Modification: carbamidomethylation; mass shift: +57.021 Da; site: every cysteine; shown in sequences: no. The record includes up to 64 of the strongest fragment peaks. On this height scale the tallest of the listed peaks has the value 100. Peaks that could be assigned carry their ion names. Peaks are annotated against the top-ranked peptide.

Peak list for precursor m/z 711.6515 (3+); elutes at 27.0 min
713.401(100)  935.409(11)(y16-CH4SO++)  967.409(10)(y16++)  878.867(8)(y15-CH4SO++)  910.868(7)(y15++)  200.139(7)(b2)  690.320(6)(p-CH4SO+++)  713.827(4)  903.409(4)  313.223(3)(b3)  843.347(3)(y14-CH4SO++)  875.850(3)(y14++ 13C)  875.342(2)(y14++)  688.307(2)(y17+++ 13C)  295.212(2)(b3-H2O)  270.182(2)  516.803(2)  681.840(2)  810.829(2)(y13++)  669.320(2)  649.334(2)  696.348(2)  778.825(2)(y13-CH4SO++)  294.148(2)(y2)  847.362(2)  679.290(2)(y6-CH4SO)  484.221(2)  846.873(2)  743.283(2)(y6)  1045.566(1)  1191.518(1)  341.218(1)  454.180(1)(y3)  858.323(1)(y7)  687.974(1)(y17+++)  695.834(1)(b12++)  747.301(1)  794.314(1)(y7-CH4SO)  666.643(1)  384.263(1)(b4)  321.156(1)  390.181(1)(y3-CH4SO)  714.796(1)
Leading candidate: AKLAEQAERYDDM[Oxidation]AACM[Oxidation]K
Match probability: 90%
Other candidates: none found
Elemental formula: C86H141N25O32S3 | Calculated mass: 2131.9337 Da | Mass error: -0.5 ppm | Bond coverage: 9 of 17 | From protein: 14-3-3 protein zeta/delta (YWHAZ, P63104) | Protein positions: 10-27 | Order taken from the database: Q6-D11, M13-A15, M17-K18

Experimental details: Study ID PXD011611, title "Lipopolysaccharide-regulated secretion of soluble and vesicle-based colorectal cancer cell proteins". The sample was obtained from Homo sapiens. Conditioned medium collected after 18 h ± LPS, concentrated, ultracentrifuged into EV pellet and soluble fraction; SDS-PAGE, lanes cut in 3 slices, in-gel trypsin digestion; nanoLC C18 60 min gradient, Q Exactive top-10 HCD DDA. Sample conditions: health: colorectal cancer. The proteins had been digested by trypsin. Mass spectrometer: Q Exactive. Fragmentation method: HCD.